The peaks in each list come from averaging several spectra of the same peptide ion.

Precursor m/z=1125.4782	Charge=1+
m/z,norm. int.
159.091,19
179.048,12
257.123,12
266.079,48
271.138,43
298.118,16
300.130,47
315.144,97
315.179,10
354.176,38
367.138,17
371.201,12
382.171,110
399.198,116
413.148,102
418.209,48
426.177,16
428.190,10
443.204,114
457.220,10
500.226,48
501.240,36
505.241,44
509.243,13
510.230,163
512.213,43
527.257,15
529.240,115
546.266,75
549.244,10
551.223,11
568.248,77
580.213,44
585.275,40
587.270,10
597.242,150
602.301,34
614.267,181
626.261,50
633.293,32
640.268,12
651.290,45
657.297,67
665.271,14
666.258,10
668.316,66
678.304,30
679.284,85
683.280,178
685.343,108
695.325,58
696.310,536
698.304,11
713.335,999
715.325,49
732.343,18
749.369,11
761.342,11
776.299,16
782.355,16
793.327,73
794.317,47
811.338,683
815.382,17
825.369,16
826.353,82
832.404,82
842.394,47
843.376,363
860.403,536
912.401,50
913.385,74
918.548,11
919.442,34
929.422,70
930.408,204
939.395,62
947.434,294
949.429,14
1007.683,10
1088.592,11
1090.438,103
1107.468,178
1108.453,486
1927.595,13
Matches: {"WQQGNVFSC[+57.0215]": "99%"}
Elemental formula: C49H68N14O15S
Monoisotopic mass: 1124.4709 Da
Matched intensity: 78%
Matched peaks: 179.048 = y1 | 266.079 = y2 | 413.148 = y3 | 512.213 = y4 | 626.261 = y5 | 683.280 = y6 | 811.338 = y7 | 939.395 = y8 | 315.144 = b2 | 443.204 = b3 | 500.226 = b4 | 614.267 = b5 | 713.335 = b6 | 860.403 = b7 | 947.434 = b8 | 665.271 = y6-H2O | 666.258 = y6-NH3 | 793.327 = y7-H2O | 794.317 = y7-NH3 | 597.242 = b5-NH3 | 695.325 = b6-H2O | 696.310 = b6-NH3 | 842.394 = b7-H2O | 843.376 = b7-NH3 | 929.422 = b8-H2O | 930.408 = b8-NH3 | 685.343 = a6 | 832.404 = a7 | 919.442 = a8 | 1107.468 = parent-H2O | 1108.453 = parent-NH3 | 257.123 = int(QQ) | 271.138 = int(GNV) | 300.130 = int(QGN) | 399.198 = int(QGNV) | 418.209 = int(GNVF) | 428.190 = int(QQGN) | 159.091 = W immonium

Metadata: Spectra were acquired by HCD fragmentation.